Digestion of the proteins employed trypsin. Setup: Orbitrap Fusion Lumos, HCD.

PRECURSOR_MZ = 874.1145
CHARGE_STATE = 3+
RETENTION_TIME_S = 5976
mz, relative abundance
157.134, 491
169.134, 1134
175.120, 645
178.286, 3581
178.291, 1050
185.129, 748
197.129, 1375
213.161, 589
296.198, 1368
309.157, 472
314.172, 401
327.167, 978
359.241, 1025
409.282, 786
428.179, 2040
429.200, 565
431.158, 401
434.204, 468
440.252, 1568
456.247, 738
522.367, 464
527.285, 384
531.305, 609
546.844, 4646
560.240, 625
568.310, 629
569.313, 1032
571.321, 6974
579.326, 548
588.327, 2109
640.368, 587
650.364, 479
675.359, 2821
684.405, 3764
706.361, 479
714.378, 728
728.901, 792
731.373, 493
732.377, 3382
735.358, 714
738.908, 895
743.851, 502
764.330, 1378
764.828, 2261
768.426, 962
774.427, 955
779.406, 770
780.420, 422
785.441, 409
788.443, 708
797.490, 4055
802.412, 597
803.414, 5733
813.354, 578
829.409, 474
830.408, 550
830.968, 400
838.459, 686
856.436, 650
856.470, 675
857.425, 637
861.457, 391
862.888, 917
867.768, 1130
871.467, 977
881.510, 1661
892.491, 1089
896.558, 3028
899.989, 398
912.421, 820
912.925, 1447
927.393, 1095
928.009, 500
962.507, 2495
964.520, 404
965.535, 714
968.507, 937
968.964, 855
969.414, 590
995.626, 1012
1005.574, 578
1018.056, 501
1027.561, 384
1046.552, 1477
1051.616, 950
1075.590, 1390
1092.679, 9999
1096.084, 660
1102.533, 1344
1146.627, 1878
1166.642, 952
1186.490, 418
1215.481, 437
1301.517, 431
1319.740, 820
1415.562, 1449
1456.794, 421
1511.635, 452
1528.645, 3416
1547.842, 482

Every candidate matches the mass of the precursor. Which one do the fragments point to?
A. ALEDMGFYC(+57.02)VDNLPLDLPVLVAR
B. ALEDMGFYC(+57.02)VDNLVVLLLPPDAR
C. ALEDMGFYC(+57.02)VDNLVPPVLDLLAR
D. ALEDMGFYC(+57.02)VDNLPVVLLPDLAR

Choice D (ALEDMGFYC(+57.02)VDNLPVVLLPDLAR).

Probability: 0.99
Annotation: 157.134 (a2), 175.120 (y1), 185.129 (b2), 296.198 (internal PVV), 314.172 (b3), 359.241 (y3), 409.282 (internal LPVV), 429.200 (b4), 522.367 (internal PVVLL), 546.844 (y10^2), 560.240 (b5), 571.321 (y5), 684.405 (y6), 764.330 (b7), 797.490 (y7), 838.459 (y15-H2O^2), 896.558 (y8), 927.393 (b8), 995.626 (y9), 1092.679 (y10), 1186.490 (b10), 1301.517 (b11), 1415.562 (b12), 1511.635 (b13-NH3), 1528.645 (b13)